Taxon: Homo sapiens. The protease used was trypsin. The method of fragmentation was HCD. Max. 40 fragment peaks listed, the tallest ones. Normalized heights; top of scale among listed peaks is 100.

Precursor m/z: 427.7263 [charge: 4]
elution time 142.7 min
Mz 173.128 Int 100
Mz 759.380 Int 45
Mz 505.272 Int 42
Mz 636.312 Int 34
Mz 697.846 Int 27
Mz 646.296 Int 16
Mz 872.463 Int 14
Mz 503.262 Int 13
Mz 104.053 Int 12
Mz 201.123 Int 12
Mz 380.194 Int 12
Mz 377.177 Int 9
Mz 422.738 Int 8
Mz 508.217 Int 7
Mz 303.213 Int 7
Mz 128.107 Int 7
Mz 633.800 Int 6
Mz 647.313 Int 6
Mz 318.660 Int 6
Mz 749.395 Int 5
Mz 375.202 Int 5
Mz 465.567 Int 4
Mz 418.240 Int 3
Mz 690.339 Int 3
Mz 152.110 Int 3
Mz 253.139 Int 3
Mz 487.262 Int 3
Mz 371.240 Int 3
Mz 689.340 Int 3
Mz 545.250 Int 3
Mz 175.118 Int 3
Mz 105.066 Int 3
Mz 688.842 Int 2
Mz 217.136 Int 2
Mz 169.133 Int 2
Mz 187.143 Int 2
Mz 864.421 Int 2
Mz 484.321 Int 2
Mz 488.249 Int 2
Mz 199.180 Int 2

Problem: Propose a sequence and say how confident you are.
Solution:
- SIITRIC[Carbamidomethyl]DLMSDRK: 99%

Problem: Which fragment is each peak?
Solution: 303.213 = y2; 152.110 = y2^2+; 418.240 = y3; 505.272 = y4; 253.139 = y4^2+; 636.312 = y5; 318.660 = y5^2+; 749.395 = y6; 375.202 = y6^2+; 864.421 = y7; 697.846 = y11^2+; 465.567 = y11^3+; 503.262 = y12^3+; 201.123 = b2; 422.738 = b7^2+; 487.262 = y4-H2O; 488.249 = y4-NH3; 688.842 = y11-H2O^2+; 689.340 = y11-NH3^2+; 173.128 = a2; 371.240 = internal-ITR; 484.321 = internal-IITR; 545.250 = internal-RIC[Carbamidomethyl]D; 104.053 = imm. M

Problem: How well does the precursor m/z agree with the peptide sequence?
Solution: The m/z should be 427.7275 in theory, so the error is -2.7 ppm.

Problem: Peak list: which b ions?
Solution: b2 and b7.